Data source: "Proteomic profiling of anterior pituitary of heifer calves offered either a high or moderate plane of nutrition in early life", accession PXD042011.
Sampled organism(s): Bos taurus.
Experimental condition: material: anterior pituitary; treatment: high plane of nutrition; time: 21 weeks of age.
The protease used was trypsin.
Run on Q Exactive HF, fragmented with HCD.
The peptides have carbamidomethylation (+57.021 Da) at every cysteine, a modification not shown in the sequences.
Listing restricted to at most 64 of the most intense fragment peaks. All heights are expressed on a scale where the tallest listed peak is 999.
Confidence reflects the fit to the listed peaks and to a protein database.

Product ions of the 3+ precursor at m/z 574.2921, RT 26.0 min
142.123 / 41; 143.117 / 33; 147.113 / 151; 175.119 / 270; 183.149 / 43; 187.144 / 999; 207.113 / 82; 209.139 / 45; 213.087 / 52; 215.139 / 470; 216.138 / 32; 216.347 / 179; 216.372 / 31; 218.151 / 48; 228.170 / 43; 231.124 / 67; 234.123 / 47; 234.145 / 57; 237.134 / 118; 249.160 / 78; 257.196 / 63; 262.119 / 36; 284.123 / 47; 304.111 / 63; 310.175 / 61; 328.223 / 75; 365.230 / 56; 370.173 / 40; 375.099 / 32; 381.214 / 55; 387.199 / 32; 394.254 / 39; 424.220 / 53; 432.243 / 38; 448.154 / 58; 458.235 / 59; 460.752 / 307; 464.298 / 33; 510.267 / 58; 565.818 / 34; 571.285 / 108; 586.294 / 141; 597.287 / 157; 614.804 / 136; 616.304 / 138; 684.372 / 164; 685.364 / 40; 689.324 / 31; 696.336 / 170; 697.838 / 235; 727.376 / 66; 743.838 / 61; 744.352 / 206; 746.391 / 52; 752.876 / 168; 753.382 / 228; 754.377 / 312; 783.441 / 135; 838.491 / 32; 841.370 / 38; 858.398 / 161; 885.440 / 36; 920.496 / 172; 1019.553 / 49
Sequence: KKHPDASVNFSEFSK (prob. 0.90)
Mass error: -2.1 ppm | Explained intensity: 15%
Peak labels:
  147.113 y1
  234.145 y2
  381.214 y3
  597.287 y5
  744.352 y6
  858.398 y7
  257.196 b2
  394.254 b3
  432.243 b8^2
  216.138 y2-18
  841.370 y7-17
  746.391 b7-18